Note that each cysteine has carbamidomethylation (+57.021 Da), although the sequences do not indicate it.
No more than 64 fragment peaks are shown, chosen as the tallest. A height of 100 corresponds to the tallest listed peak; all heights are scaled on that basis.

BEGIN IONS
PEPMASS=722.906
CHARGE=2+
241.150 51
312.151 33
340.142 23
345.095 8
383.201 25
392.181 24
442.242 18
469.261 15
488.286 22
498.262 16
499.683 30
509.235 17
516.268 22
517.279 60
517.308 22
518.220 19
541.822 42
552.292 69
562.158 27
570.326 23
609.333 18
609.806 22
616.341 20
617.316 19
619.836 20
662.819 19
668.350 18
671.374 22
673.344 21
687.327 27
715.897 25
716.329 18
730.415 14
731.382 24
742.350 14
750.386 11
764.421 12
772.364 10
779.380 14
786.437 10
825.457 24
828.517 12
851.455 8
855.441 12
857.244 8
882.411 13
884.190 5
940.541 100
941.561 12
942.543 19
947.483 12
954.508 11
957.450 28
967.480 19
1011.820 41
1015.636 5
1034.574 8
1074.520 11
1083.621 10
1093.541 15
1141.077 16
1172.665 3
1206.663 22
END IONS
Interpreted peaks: 488.29 y4 | 617.32 y5 +E | 730.42 y6 +L | 940.54 y8 +PL | 392.18 b3 +VEY
Candidates, best first: {"VEYIPLLEEALR": "90%"}
Modifications: none; Formula: C67H109N15O20; Calculated monoisotopic mass: 1443.7973 Da; Matched intensity: 13%; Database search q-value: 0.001; From protein: Acyl-CoA synthetase short-chain family member 3, mitochondrial (Acss3, Q14DH7); Precursor neutral mass: 1443.797 Da; Order not shown by the fragments: V1-Y3, P5-L6, E9-R12

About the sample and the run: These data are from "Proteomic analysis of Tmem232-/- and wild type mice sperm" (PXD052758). Source organism: Mus musculus. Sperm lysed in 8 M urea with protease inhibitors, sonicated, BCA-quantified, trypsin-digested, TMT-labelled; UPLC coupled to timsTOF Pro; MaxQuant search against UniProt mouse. Sample details: material: sperm from caudal epididymis; time: 8 weeks old; multiplexed genotypes: Tmem232 knockout and wild type. Digestion protease: trypsin. Data acquired on timsTOF Pro. Fragments with a clear isotope pattern were recalculated as singly charged ions.